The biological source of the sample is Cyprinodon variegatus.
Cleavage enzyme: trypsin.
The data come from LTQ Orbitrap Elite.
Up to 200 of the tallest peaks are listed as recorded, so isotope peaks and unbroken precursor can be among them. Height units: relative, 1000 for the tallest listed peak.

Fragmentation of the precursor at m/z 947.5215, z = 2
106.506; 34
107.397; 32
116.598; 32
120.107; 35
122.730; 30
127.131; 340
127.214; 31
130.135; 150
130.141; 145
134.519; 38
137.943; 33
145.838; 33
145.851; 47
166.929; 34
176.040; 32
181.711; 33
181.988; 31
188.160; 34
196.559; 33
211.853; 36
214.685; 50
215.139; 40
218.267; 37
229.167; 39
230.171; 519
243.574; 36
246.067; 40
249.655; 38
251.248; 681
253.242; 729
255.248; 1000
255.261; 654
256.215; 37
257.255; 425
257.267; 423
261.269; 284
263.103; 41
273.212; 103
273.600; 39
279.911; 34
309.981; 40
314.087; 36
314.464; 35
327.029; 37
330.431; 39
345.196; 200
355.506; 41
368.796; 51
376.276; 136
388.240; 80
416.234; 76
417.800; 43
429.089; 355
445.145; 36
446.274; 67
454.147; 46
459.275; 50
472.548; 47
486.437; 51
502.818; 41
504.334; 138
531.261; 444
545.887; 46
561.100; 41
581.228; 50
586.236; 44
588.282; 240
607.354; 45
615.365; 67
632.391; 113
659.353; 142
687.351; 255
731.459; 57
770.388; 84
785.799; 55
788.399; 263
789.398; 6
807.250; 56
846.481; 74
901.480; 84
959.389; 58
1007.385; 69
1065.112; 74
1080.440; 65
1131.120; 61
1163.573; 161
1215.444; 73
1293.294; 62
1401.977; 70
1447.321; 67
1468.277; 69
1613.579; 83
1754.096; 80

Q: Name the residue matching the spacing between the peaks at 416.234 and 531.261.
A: The residue matching the gap of 115.027 is aspartate (D), residue mass 115.027.

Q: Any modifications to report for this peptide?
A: Yes. To be listed: a TMT 6/10/11-plex tag on the N-terminus and a TMT 6/10/11-plex tag on K13.

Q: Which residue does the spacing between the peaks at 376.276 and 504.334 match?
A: A difference of 128.058 is observed; it matches glutamine (Q), residue mass 128.059.

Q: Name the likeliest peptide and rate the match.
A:
1. [TMT6plex]-DADGVTLFDVQQK[TMT6plex] (secure, 99%)

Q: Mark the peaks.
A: 376.276 is y1; 504.334 is y2; 632.391 is y3; 731.459 is y4; 846.481 is y5; 345.196 is b1; 416.234 is b2; 531.261 is b3; 588.282 is b4; 687.351 is b5; 788.399 is b6; 901.480 is b7; 1163.573 is b9; 615.365 is y3-NH3; 770.388 is b6-H2O; 388.240 is a2; 659.353 is a5; 230.171 is tag ion; 127.131 is tag reporter; 130.135 is tag reporter; 130.141 is tag reporter; 789.398 is b6 isotope

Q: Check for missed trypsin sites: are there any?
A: No site was missed.

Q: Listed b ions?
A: b1, b2, b3, b4, b5, b6, b7 and b9.

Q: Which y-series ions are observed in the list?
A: y1, y2, y3, y4 and y5.

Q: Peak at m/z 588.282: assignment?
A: m/z 588.282 is assigned as b4, that is, the first 4 residues (DADG), charge 1+.